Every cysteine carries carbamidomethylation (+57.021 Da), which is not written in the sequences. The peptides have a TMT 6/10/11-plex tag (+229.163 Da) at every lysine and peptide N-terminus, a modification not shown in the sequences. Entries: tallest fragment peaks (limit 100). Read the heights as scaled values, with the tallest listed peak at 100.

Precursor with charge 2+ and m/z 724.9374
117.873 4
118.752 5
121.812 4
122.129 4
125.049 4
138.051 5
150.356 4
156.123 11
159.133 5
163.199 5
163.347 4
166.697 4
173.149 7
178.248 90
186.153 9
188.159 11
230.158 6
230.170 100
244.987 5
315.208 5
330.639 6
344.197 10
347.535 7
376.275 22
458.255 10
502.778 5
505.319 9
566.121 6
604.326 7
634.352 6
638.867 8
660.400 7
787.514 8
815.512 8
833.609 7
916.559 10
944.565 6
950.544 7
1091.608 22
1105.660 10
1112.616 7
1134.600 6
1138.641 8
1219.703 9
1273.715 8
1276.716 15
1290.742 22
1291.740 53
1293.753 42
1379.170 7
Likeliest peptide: NGGKEEK
Match confidence: very likely
Modified residues: only the fixed ones | Monoisotopic mass: 1447.8603 Da | Explained intensity: 28% | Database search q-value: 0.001 | From protein: Complement C3 (C3, Q2UVX4) | Position in protein: 565-571 | Organism: Bos taurus | Stretches of unproven order: none
Ions assigned:
- y1, 376.275
- y2, 505.319
- y6, 1105.660
- b3, 458.255
- b4, 815.512
- b5, 944.565
- a4, 787.514
- a5, 916.559
- whole tag, 230.170

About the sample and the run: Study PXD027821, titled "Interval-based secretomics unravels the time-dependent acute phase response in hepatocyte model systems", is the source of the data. Origin (species): Homo sapiens. Sample details: material: secretome (cell culture supernatant). Proteolysis: trypsin. The mass spectrometer was Q Exactive.